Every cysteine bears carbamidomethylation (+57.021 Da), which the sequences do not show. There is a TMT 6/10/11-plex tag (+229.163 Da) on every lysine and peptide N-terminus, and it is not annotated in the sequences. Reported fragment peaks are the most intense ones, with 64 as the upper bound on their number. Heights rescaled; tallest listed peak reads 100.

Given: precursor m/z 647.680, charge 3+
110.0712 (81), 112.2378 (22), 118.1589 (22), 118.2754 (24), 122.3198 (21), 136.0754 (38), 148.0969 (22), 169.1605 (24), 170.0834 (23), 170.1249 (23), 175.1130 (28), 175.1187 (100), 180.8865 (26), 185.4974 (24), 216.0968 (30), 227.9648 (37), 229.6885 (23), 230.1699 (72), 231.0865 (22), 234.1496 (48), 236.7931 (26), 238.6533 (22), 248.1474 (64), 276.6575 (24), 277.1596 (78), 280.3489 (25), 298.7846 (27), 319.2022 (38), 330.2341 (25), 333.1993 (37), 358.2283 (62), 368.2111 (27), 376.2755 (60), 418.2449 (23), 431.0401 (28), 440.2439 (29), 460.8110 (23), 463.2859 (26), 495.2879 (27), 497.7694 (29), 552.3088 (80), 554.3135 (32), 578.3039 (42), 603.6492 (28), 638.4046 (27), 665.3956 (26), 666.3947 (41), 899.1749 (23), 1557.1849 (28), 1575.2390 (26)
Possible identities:
1) QHGISQNQLQQFQR | 0.99
Modified residues: only the fixed ones
Bond coverage: 7 of 13
Protein's organism: Drosophila melanogaster
Precursor neutral mass: 1940.018 Da
What each peak is: immonium H 110.0712; y1 175.1187; whole tag 230.1699; b2++ 248.1474; b3++ 276.6575; a1 330.2341; b4++ 333.1993; b1 358.2283; b2 495.2879; b7++ 497.7694; b3 552.3088; y4 578.3039; b4 665.3956

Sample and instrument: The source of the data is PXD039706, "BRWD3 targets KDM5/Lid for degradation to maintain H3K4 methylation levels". Sample organism: Drosophila melanogaster. Experimental condition: material: embryos; time: 18-24 h after egg laying; extract: anti-HA immunoprecipitation; mixed conditions: BRWD3-HA IP and Oregon-R control IP, 3 replicates each. The digest was prepared with trypsin. How were the spectra acquired? On Orbitrap Fusion, using HCD.